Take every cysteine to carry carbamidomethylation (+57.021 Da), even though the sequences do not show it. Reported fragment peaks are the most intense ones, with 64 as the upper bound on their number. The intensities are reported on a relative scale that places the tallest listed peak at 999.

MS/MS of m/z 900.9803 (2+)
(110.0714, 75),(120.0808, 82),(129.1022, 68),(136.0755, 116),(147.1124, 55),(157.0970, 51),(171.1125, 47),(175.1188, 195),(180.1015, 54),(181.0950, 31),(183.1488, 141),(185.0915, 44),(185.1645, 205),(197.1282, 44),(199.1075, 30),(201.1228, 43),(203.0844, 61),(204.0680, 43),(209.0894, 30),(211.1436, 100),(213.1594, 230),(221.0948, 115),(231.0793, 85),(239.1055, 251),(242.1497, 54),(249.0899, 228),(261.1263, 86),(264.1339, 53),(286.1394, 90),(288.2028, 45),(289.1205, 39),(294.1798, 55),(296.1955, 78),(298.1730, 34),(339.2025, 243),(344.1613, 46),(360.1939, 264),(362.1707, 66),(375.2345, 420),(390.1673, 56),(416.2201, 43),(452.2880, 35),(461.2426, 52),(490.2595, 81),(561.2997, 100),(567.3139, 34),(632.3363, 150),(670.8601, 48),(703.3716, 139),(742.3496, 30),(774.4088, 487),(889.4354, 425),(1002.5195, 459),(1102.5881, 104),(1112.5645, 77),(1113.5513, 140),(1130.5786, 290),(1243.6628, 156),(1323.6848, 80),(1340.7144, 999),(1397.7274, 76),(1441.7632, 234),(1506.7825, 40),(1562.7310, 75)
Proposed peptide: VLM(ox)TPLQLDAAAADSLR
How sure: 99%
Molecular formula: C77H133N21O26S
Calculated monoisotopic mass: 1799.9451 Da
Matched intensity: 80%
Order not fixed by the main ion series: V1-L2
Identified fragments:
175.1188: y1
288.2028: y2
375.2345: y3
490.2595: y4
561.2997: y5
632.3363: y6
703.3716: y7
774.4088: y8
889.4354: y9
1002.5195: y10
1130.5786: y11
1243.6628: y12
1340.7144: y13
670.8601: y13^2
1441.7632: y14
213.1594: b2
360.1939: b3
461.2426: b4
1112.5645: y11-H2O
1113.5513: y11-NH3
1323.6848: y13-NH3
296.1955: b3-CH4SO
185.1645: a2
171.1125: internal TP-CO
181.0950: internal TP-H2O
183.1488: internal PL-CO
199.1075: internal TP
201.1228: internal SL
211.1436: internal PL
221.0948: internal M(ox)T-CO
231.0793: internal M(ox)T-H2O
242.1497: internal LQ
249.0899: internal M(ox)T
261.1263: internal LM(ox)
339.2025: internal PLQ
344.1613: internal LM(ox)T-H2O
362.1707: internal LM(ox)T
452.2880: internal PLQL
567.3139: internal PLQLD

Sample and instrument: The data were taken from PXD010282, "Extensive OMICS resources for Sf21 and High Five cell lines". The study covers Spodoptera frugiperda and Trichoplusia ni. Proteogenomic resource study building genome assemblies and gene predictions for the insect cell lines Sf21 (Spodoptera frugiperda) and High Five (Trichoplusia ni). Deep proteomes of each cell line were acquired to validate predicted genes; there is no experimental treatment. Sample details: strain: Sf21; material: cells; extract: tryptic peptides, high pH reversed-phase prefractionated; method: MaxQuant Andromeda peak list, HCD FTMS. Proteolysis: trypsin. The peak lists were processed by MaxQuant, which moves fragments of known charge to their 1+ m/z.